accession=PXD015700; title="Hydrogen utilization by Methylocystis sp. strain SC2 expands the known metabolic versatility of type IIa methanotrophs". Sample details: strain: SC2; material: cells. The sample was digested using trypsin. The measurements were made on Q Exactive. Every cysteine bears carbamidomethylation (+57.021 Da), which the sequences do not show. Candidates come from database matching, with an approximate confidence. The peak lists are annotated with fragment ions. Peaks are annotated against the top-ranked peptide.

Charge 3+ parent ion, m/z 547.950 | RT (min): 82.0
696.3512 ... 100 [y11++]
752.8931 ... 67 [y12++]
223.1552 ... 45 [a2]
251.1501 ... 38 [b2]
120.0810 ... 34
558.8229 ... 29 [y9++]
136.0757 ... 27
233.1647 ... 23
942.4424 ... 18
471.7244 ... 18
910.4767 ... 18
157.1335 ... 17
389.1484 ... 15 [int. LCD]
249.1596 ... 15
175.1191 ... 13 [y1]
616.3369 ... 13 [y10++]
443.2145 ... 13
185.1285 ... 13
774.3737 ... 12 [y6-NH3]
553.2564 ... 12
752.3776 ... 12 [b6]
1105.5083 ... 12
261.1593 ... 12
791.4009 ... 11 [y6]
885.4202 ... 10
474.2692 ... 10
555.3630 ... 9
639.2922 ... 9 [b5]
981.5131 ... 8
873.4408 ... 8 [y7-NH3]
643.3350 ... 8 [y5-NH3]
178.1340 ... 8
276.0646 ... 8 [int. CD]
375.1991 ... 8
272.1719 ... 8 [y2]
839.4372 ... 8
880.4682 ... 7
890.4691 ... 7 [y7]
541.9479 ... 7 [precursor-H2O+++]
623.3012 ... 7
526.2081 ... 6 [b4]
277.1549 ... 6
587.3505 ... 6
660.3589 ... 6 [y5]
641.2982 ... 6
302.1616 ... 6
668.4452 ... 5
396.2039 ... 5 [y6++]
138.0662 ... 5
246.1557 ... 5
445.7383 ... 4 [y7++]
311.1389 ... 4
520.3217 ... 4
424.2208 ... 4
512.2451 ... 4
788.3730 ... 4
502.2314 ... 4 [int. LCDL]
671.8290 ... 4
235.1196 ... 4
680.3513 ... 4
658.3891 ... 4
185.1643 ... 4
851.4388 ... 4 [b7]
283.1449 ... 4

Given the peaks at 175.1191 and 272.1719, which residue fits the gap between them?
Peak-to-peak difference 97.0528; matches proline (P), residue mass 97.0528.

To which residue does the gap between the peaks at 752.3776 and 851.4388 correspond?
The residue mass of valine (V) is 99.0684, which matches the gap of 99.0612.

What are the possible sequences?
HLCDLLVMMTRPR (confidence 99%)
Likely also present: IAAGFDVFVR [z=2] - b2 185.13, y4 520.32, y7 839.44, y8 910.48, y9 981.51